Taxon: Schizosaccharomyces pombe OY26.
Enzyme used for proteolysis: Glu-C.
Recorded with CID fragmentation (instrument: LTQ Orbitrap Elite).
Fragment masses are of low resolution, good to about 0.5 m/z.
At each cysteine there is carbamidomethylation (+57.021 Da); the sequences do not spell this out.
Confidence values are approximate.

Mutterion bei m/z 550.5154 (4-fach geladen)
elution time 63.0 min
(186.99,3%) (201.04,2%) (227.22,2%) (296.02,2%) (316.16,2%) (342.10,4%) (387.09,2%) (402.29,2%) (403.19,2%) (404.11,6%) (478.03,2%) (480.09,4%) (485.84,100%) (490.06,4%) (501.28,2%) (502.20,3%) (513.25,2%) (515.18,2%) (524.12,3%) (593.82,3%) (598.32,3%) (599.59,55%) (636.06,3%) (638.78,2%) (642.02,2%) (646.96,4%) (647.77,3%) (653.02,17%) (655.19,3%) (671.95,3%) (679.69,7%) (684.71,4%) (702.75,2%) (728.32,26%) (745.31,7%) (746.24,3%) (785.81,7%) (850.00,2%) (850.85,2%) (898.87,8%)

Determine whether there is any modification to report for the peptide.
Nope.

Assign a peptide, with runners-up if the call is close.
WGCPEDPSGRYQAGHVAALK - high

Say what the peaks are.
402.29 = y4, 404.11 = b3, 485.84 = y14+++, 599.59 = y17+++, 636.06 = y12++, 653.02 = y18+++ or b11++, 728.32 = y14++, 745.31 = b6, 746.24 = b6 isotope